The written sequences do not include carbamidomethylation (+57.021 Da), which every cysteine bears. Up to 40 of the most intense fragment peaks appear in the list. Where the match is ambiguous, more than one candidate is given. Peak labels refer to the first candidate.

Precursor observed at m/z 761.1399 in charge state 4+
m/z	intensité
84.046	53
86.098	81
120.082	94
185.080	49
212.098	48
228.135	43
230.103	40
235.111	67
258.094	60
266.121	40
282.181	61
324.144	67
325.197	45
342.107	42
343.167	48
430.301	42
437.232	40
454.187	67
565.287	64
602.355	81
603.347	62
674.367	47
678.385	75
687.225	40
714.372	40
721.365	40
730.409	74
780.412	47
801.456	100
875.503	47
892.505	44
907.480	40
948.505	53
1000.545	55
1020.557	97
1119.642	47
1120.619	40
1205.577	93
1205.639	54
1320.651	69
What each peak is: 86.098 (immonium L/I), 120.082 (immonium F), 228.135 (internal QV), 324.144 (internal WH), 430.301 (y4), 437.232 (b3), 565.287 (b4), 602.355 (y6), 674.367 (b11(2+)), 678.385 (b5), 730.409 (y7), 801.456 (y8), 892.505 (b7), 948.505 (y9), 1020.557 (b8), 1119.642 (b9), 1205.577 (y11), 1320.651 (y12)
Best hit: LWHQLTLQVLDFVQDPCFAQGDGLIK - near certain
Mods: only the fixed ones | Elemental formula: C140H213N35O39S | Monoisotopic mass: 3040.5481 Da | Mass error: -5.8 ppm | Intensity explained: 53% | Backbone bonds with an ion: 14 of 25 | Taxon: Homo sapiens

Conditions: This sample is of Homo sapiens origin. Experimental condition: material: induced pluripotent stem cells; strain: 32R1-P32. Proteolysis: trypsin. Spectra from TripleTOF 5600.